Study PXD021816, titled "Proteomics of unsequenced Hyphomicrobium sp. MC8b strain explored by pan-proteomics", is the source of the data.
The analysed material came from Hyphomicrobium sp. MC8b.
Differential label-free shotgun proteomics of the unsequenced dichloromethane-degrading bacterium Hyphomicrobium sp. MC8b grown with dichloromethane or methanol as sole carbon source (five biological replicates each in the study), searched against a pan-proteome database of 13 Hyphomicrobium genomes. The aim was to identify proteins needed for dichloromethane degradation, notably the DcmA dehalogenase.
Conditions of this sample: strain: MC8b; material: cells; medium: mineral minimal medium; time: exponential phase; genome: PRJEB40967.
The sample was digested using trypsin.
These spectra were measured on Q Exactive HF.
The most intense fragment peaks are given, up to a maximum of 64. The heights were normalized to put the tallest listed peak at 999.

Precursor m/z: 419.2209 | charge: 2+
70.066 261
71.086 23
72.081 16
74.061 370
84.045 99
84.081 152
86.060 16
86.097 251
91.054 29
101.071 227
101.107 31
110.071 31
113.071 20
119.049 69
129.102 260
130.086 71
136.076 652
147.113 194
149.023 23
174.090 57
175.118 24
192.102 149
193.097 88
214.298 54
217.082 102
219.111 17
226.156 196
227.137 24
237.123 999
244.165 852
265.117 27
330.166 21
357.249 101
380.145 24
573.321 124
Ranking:
- TYTDLPK: fairly confident
Modified residues: none | Monoisotopic mass: 836.4280 Da | Explained intensity: 83% | Bond coverage: 4 of 6 | Source protein: Inorganic pyrophosphatase (ppa, N0B9G5) | Observed mass: 836.427 Da | Order taken from the database: T1-Y2, T3-D4
Interpreted peaks: 147.113 [y(1)] | 244.165 [y(2)] | 357.249 [y(3)] | 573.321 [y(5)] | 265.117 [b(2)] | 129.102 [y(1)-H2O] | 130.086 [y(1)-NH3] | 226.156 [y(2)-H2O] | 227.137 [y(2)-NH3] | 74.061 [a(1)] | 237.123 [a(2)] | 217.082 [internal-TD] | 330.166 [internal-TDL] | 380.145 [internal-YTD] | 70.066 [immonium P] | 84.081 [immonium K-NH3] | 86.097 [immonium L/I] | 101.107 [immonium K] | 136.076 [immonium Y]